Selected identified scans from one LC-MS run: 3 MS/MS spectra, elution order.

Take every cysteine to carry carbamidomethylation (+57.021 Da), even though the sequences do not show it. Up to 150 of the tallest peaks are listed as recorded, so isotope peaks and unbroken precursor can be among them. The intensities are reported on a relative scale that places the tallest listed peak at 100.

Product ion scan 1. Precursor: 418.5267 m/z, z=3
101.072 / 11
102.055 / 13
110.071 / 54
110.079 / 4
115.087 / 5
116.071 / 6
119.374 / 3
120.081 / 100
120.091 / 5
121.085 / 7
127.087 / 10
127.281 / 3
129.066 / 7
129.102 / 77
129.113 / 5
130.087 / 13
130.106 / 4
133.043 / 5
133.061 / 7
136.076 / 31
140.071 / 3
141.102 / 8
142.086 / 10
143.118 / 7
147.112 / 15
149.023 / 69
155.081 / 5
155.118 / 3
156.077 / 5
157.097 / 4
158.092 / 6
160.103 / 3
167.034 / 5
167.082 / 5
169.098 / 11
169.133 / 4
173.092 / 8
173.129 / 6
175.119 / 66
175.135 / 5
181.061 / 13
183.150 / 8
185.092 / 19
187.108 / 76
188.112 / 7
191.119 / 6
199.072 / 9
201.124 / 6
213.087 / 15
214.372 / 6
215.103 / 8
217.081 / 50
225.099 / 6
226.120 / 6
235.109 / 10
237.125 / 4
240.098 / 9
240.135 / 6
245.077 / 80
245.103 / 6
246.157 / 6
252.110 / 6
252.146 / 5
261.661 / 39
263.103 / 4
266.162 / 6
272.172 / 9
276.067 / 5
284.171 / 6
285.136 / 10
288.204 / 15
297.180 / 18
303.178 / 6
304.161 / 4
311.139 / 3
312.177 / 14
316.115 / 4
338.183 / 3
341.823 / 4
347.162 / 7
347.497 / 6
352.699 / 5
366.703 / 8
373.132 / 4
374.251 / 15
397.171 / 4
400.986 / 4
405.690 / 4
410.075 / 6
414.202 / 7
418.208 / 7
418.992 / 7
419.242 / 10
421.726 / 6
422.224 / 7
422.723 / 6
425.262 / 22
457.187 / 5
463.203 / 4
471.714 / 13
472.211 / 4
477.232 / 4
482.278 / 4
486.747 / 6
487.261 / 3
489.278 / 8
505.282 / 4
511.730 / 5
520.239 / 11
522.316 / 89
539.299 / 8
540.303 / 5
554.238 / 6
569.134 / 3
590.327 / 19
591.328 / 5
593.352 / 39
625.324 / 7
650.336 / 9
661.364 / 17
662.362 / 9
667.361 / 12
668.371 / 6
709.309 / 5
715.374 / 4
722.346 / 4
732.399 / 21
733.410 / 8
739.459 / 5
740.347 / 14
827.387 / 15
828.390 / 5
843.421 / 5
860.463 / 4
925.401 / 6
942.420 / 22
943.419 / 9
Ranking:
* DVPDCQNHIR [0.99]
Calculated monoisotopic mass: 1252.5619 Da | Explained intensity: 25% | Measured neutral mass: 1252.558 Da | Residues whose order the peaks leave open: D1-V2
Fragment matches:
| m/z | ion |
|---|---|
| 187.108 | a2 |
| 175.119 | y1 |
| 110.071 | imm. H |
| 942.420 | y7 |
| 425.262 | y3 |
| 288.204 | y2 |
| 827.387 | y6 |
| 471.714 | y7(2+) |
| 667.361 | y5 |
| 520.239 | y8(2+) |
| 101.072 | imm. Q |
| 650.336 | y5-NH3 |
| 943.419 | y7 13C |
| 539.299 | y4 |
| 215.103 | b2 |
| 347.162 | y8(3+) |
| 414.202 | y6(2+) |
| 188.112 | a2 13C |
| 925.401 | y7-NH3 |
| 347.497 | y8(3+) 13C |
| 158.092 | y1-NH3 |
| 540.303 | y4 13C |
| 828.390 | y6 13C |
| 133.043 | imm. C(cam) |
| 129.113 | imm. R |
| 511.730 | y8-NH3(2+) |
| 463.203 | y7-NH3(2+) |
| 405.690 | y6-NH3(2+) |

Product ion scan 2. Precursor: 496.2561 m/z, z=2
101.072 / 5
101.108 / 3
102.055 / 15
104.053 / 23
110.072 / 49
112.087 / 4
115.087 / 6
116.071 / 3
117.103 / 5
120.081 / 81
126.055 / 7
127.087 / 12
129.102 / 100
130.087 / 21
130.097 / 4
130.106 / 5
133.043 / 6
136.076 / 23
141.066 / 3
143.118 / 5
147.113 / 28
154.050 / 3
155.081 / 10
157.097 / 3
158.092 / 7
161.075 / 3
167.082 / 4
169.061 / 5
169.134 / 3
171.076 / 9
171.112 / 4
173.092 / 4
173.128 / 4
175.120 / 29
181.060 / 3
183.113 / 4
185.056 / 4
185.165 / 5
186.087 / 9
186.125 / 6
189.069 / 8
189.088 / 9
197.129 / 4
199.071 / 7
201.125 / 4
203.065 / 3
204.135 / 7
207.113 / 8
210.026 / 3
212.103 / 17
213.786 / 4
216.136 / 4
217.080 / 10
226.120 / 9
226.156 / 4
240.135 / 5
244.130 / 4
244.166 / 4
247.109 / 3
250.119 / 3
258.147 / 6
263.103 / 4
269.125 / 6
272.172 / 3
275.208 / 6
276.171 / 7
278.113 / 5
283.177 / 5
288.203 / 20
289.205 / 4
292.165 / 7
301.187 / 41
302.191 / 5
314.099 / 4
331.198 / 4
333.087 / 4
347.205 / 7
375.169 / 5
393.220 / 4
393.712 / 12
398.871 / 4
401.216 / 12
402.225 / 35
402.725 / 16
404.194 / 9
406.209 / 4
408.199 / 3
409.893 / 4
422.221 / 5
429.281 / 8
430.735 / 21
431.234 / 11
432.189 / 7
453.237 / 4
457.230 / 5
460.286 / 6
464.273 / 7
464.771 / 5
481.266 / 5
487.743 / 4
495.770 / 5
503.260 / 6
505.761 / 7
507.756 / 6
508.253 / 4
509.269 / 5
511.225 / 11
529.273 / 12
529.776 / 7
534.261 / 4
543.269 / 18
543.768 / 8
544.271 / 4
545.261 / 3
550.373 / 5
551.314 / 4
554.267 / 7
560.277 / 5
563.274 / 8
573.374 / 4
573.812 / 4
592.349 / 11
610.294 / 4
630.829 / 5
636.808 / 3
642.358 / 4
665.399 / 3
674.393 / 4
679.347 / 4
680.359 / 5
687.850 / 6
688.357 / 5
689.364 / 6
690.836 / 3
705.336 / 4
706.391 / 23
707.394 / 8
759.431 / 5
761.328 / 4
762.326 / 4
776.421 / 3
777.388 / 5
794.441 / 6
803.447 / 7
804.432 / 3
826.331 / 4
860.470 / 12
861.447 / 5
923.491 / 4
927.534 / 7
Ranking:
* MGPNYKPGK [0.99]
Calculated monoisotopic mass: 990.4957 Da | Explained intensity: 38% | Measured neutral mass: 990.498 Da | Residues whose order the peaks leave open: none
Fragment matches:
| m/z | ion |
|---|---|
| 129.102 | y1-H2O |
| 301.187 | y3 |
| 402.225 | y7(2+) |
| 147.113 | y1 |
| 104.053 | imm. M |
| 706.391 | y6 |
| 136.076 | imm. Y |
| 430.735 | y8(2+) |
| 130.087 | y1-NH3 |
| 402.725 | y7(2+) 13C |
| 393.712 | y7-NH3(2+) |
| 860.470 | y8 |
| 431.234 | y8(2+) 13C |
| 592.349 | y5 |
| 189.069 | b2 |
| 429.281 | y4 |
| 707.394 | y6 13C |
| 432.189 | internal-GPNY |
| 803.447 | y7 |
| 204.135 | y2 |
| 689.364 | y6-NH3 |
| 503.260 | internal-PNYK |
| 186.125 | y2-H2O |
| 269.125 | internal-GPN |
| 422.221 | y8-NH3(2+) |
| 302.191 | y3 13C |
| 375.169 | internal-PNY |
| 283.177 | y3-H2O |
| 130.106 | y1-H2O 13C |
| 487.743 | prec-NH3(2+) |
| 406.209 | internal-NYK |
| 161.075 | a2 |
| 101.108 | imm. K |

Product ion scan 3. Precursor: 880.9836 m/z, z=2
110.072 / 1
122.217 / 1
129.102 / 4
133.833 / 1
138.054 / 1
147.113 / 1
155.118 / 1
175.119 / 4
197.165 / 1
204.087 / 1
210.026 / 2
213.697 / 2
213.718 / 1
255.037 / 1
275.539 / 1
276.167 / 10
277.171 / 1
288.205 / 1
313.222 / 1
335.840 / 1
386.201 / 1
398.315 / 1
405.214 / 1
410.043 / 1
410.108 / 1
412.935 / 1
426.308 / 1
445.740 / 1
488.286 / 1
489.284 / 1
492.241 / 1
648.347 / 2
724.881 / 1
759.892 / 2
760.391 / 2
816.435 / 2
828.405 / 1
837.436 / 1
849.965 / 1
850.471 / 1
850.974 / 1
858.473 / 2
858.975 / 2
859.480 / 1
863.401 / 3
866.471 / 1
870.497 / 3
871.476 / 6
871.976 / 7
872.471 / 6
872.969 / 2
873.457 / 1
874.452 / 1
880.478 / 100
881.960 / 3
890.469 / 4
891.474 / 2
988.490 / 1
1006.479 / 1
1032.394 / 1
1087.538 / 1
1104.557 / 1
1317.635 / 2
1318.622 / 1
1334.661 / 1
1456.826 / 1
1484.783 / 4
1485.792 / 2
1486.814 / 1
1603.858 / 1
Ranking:
* KLAITEVDLERSETR selected as M+1 [0.99]
Calculated monoisotopic mass: 1758.9476 Da | Explained intensity: 79% | Measured neutral mass: 1759.953 Da (M+1 peak) | Residues whose order the peaks leave open: T5-E6, V7-D8, L9-E10
Fragment matches:
| m/z | ion |
|---|---|
| 880.478 | prec(2+) |
| 276.167 | y2 |
| 871.976 | prec-NH3(2+) |
| 872.471 | prec-NH3(2+) 13C |
| 871.476 | prec-H2O(2+) |
| 890.469 | y7 |
| 175.119 | y1 |
| 1484.783 | b13 |
| 870.497 | b8 |
| 1485.792 | b13 13C |
| 872.969 | prec-NH3(2+) 13C2 |
| 759.892 | y13(2+) |
| 816.435 | y14(2+) |
| 760.391 | y13(2+) 13C |
| 891.474 | y7 13C |
| 1317.635 | y11-NH3 |
| 648.347 | y5 |
| 873.457 | y7-NH3 |
| 492.241 | y4 |
| 445.740 | y7(2+) |
| 988.490 | y8-NH3 |
| 1104.557 | y9 |
| 398.315 | a4 |
| 1087.538 | y9-NH3 |
| 1334.661 | y11 |
| 426.308 | b4 |
| 313.222 | b3 |
| 277.171 | y2 13C |
| 405.214 | y3 |

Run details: Sample organism: Dreissena rostriformis bugensis. Digestive gland lysed in urea/thiourea/CHAPS buffer, sonicated, reduced, alkylated and trypsin-digested in solution; nano-LC on PepMap C18 (50 cm) with 170 min gradient; Q Exactive HF-X data-dependent acquisition, top 15. Experimental condition: material: digestive gland. The peptides come from proteins digested with trypsin. Instrument used: Q Exactive HF-X.